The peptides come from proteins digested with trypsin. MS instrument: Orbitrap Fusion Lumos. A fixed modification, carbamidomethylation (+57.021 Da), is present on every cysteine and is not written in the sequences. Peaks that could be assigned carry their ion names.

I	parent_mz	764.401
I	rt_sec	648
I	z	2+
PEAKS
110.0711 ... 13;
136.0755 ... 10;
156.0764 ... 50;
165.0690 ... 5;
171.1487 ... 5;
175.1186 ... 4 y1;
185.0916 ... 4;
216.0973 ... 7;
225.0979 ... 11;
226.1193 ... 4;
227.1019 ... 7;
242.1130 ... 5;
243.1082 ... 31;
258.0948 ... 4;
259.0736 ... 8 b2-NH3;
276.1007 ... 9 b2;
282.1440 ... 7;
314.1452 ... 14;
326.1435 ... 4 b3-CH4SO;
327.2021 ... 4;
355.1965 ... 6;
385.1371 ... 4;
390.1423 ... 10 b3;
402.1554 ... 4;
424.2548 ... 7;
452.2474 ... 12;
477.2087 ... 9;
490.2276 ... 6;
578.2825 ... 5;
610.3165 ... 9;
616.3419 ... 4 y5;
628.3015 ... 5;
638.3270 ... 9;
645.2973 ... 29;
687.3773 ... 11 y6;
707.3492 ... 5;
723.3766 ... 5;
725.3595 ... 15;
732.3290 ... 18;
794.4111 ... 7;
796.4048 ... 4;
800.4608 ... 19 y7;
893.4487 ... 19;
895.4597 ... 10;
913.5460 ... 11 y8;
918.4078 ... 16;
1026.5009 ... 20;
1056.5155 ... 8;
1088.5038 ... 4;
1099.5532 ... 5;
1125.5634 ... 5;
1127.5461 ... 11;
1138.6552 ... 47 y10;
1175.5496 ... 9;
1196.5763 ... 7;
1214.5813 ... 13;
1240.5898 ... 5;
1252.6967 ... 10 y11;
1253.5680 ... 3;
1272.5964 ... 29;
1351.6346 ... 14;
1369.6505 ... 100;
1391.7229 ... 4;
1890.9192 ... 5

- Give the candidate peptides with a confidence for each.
  M[Oxidation]QNPQILAALQER 0.99

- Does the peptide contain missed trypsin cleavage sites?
  No, none.

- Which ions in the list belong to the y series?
  y1, y5, y6, y7, y8, y10 and y11.

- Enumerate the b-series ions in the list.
  b2 and b3.